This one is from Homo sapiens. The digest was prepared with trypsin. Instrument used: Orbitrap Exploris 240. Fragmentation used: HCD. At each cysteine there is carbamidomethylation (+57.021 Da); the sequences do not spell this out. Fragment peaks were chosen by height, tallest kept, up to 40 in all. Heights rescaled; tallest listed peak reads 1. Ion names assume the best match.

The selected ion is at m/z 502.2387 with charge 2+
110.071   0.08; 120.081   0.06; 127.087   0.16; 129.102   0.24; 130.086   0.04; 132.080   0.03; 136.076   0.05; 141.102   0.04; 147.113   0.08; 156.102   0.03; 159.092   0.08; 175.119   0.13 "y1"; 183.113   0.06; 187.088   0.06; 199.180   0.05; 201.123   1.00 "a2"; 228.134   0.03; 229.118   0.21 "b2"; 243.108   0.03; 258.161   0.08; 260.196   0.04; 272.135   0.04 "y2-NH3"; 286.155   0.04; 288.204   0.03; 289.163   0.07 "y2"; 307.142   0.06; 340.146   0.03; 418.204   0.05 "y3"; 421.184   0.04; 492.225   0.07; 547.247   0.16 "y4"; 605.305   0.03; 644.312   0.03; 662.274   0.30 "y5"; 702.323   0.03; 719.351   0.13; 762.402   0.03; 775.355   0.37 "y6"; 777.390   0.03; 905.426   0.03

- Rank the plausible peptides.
  DILDEENR (high, 99%)

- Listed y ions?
  y1, y2, y3, y4, y5 and y6.

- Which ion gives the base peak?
  Peak at m/z 201.123, assigned a2: the first 2 residues (DI), charge 1+, minus CO.

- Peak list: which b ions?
  b2.

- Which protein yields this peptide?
  Unconventional myosin-VI (MYO6, Q9UM54), residues 527 to 534.